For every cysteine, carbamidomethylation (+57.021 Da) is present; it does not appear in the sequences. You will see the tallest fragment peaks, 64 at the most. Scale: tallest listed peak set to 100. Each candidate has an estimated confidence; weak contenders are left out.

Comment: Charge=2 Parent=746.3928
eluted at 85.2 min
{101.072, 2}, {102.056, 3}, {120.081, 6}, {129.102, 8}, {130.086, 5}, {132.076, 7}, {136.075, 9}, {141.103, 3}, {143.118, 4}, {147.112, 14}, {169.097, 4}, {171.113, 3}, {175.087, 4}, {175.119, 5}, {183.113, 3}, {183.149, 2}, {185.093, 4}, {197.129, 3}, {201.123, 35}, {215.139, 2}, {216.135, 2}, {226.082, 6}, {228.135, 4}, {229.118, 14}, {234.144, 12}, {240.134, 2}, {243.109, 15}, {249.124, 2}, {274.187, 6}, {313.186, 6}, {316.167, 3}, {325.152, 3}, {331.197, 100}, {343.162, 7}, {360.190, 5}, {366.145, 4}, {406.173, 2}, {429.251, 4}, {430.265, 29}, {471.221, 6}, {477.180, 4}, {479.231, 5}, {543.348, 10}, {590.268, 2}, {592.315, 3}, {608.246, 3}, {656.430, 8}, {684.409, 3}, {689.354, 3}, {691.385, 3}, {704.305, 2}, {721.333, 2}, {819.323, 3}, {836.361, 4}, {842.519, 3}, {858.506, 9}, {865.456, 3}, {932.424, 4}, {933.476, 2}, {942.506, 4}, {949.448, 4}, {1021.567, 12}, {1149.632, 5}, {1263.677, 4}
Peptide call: DLNQYW[+15.9949]IIVPSK
ID confidence: 75%
Alternatives: none close
Fragment matches: Imm-Q 101.072 | y1-H2O 129.102 | y1-NH3 130.086 | Imm-Y 136.075 | y1 147.112 | internal PS 185.093 | internal VP 197.129 | a2 201.123 | y2-H2O 216.135 | internal LN 228.135 | b2 229.118 | y2 234.144 | internal NQ 243.109 | y3-H2O 313.186 | internal W[+15.9949]I 316.167 | b3-H2O 325.152 | y3 331.197 | b3 343.162 | internal YW[+15.9949] 366.145 | internal NQY 406.173 | internal W[+15.9949]II 429.251 | y4 430.265 | b4 471.221 | internal YW[+15.9949]I 479.231 | y5 543.348 | internal YW[+15.9949]II 592.315 | internal NQYW[+15.9949] 608.246 | y6 656.430 | b6-NH3 819.323 | b6 836.361 | y7 858.506 | b7-NH3 932.424 | b7 949.448 | y8 1021.567 | y9 1149.632 | y10 1263.677

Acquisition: The analysed material came from Marchantia polymorpha. Experimental condition: run type: fraction series; material: thallus with rhizoids; pooled conditions: Tak-1, Tak-2, Mpfer-1, Mpmri-1; extract: strong cation exchange fractionation; fraction: SCX fraction 6. Protein cleavage by trypsin. How were the spectra acquired? On Q Exactive Plus, using HCD.